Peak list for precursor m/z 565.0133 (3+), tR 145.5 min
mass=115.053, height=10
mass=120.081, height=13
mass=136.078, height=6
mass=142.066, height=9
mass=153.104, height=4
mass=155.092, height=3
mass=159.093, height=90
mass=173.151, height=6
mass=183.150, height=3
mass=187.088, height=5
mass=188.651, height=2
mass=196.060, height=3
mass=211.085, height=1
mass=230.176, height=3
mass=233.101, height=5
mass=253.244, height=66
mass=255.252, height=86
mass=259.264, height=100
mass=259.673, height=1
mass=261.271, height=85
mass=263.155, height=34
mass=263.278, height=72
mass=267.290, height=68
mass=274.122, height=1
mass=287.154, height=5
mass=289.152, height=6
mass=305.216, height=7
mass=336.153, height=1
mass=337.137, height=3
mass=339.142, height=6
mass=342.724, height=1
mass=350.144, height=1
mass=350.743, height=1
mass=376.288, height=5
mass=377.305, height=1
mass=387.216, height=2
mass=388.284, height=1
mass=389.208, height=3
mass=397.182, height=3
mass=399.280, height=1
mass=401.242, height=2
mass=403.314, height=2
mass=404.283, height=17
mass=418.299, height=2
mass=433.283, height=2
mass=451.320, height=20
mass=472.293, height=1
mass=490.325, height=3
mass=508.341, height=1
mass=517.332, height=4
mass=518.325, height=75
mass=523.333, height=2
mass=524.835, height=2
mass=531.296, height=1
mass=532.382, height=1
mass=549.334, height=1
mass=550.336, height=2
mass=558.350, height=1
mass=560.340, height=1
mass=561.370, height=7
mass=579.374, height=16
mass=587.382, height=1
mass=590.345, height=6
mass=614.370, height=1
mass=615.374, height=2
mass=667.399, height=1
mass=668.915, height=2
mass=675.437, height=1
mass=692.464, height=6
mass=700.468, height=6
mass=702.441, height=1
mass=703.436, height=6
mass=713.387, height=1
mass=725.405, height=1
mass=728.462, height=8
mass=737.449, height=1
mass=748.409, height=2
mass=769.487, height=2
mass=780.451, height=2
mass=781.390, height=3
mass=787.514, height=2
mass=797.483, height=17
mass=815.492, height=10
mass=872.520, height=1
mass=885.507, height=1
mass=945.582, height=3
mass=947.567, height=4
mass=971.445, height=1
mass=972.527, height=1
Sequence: [TMTpro]-VNPLSWIQK[TMTpro]
P(correct): 99%
Modifications: a TMTpro tag on the N-terminus and a TMTpro tag on K9 | Molecular formula: C67[13C]14H131N15[15N]4O19 | Intensity explained: 30% | Backbone bonds with an ion: 8 of 8 | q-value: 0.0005 | Neutral mass: 1692.018 Da | Order taken from the database: none
Labelled peaks:
159.093	imm(W)
518.325	b2
451.320	y1
404.283	b1
797.483	b5-H2O
579.374	y2
815.492	b5
728.462	b4
561.370	y2-H2O
305.216	cleaved tag
692.464	y3
700.468	a4
376.288	a1
947.567	y5-H2O
490.325	a2
615.374	b3
587.382	a3
675.437	y3-NH3

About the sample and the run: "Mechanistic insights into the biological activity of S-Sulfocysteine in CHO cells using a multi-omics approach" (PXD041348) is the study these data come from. Biological source: Cricetulus griseus. Digestion: trypsin. The instrument was timsTOF Pro.